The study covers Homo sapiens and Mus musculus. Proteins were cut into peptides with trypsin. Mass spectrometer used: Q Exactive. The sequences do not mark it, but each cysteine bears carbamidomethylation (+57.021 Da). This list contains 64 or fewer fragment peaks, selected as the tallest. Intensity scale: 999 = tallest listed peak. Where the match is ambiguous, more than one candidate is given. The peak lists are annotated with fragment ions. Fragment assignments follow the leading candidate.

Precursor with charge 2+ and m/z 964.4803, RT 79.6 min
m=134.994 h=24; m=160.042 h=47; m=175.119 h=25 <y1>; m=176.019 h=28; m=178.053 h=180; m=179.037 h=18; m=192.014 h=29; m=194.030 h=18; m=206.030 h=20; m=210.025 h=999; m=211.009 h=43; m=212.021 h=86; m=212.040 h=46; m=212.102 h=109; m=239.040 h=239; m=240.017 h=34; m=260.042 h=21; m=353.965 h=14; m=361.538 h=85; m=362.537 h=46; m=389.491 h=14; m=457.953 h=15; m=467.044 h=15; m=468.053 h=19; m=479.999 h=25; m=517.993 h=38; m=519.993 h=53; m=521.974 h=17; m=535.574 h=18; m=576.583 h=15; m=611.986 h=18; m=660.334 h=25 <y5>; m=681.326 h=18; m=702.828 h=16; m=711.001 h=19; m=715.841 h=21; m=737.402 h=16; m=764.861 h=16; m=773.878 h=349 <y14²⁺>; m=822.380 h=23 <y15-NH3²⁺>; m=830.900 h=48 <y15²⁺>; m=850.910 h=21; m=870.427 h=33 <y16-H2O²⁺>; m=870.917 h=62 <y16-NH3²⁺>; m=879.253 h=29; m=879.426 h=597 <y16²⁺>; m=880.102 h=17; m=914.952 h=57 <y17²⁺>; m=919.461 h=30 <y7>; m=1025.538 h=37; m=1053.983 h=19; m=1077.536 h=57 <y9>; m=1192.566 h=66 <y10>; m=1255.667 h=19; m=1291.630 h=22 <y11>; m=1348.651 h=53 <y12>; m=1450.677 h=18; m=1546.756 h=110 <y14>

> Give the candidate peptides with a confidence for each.
VAPNPTGVDSAMKEEVQR (near certain, 99%)

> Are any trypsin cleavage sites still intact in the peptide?
1: after K13.

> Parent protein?
Epidermal growth factor-like protein 7 (EGFL7, Q9UHF1, Homo sapiens), residues 185 to 202.

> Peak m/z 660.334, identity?
m/z 660.334 = y5; the last 5 residues (EEVQR), charge 1+.

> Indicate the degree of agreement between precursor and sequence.
The theoretical m/z is 964.4807, which gives an error of -0.5 ppm.